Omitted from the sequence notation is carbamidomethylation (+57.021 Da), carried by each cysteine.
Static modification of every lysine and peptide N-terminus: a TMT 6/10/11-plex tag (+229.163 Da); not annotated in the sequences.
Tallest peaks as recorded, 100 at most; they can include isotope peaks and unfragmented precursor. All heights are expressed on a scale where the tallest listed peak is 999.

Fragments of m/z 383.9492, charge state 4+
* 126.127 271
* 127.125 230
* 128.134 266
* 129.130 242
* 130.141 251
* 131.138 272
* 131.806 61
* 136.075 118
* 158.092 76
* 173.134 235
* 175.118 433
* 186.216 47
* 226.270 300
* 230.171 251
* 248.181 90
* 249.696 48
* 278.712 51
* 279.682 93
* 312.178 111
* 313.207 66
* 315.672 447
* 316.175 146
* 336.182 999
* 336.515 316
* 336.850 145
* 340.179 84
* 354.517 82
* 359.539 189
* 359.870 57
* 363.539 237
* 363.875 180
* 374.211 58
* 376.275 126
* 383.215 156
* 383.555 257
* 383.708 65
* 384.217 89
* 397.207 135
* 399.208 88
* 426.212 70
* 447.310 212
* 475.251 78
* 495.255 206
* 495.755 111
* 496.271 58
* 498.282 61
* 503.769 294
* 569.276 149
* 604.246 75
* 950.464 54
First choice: REDYVGGQSHR (prob. 99%)
PTMs: only the fixed ones | Elemental formula: C61[13C]4H102N21[15N]O21 | Monoisotopic mass: 1531.7694 Da | Error: -1.1 ppm
Identified fragments: 126.127 [reporter], 127.125 [reporter], 128.134 [reporter], 129.130 [reporter], 130.141 [reporter], 131.138 [reporter], 136.075 [immonium Y], 158.092 [y1-NH3], 175.118 [y1], 230.171 [intact tag], 312.178 [y2], 315.672 [b3++], 316.175 [b3++ iso1], 397.207 [b4++], 399.208 [y3], 475.251 [b6++], 495.255 [b7-NH3++], 495.755 [b7-NH3++ iso1], 498.282 [b2-NH3], 503.769 [b7++]

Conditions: The origin of the sample is Homo sapiens. Conditions of this sample: strain: SaOS-2; material: osteosarcoma cells; tmt mix: MST4 overexpression and empty vector control, three replicates each. Protease for the digest: trypsin. Instrument: Orbitrap Fusion (fragmentation by HCD).